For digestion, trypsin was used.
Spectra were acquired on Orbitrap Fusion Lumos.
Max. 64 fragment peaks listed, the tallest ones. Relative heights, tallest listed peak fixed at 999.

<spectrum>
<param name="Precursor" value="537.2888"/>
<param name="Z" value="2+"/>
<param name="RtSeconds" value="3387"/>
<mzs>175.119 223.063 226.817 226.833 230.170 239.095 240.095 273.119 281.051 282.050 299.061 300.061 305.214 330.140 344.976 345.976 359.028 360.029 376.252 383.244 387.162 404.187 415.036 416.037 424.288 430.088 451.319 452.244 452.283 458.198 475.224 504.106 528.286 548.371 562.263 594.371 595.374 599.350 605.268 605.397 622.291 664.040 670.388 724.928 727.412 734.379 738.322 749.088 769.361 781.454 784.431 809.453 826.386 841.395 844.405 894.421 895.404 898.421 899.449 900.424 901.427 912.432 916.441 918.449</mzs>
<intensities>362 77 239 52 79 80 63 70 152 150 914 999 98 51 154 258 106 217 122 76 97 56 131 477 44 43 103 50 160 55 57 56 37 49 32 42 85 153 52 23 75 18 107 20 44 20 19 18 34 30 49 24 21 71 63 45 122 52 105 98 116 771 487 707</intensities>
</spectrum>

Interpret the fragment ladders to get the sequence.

The precursor at m/z 537.2888 with charge 2+ has a neutral mass of 1072.563 Da.

y ladder from the C-terminus, baseline water + proton = 19.018:
y1 175.119: +156.101 = R
y 404.187: +229.068 = a gap that fits D + N (order open)
y 475.224: +71.037 = A
y 622.291: +147.067 = F
End of the y ladder to MH+: 451.28 = F with the terminal +304.21

b series, read from the N-terminus, beginning at a proton (1.007):
b1 452.283: +451.276 = F with the terminal +304.21
b2 599.350: +147.067 = F
b3 670.388: +71.038 = A
b4 727.412: +57.024 = G
b5 784.431: +57.019 = G
b6 899.449: +115.018 = D
Last b ion to whole peptide (MH+, less water): 156.11 = R

It matches (+304.21)-FFAGGDR, which is 1072.563 Da by calculation.

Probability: 0.99
Fragment ions: y1 175.12; y2-NH3 273.12; intact tag 305.21; y3-NH3 330.14; y4-NH3 387.16; y4 404.19; a1 424.29; b1 452.28; y5-NH3 458.20; y5 475.22; prec-H2O^2 528.29; b2 599.35; y6-NH3 605.27; y6 622.29; b3 670.39; b4 727.41; b5 784.43; b6 899.45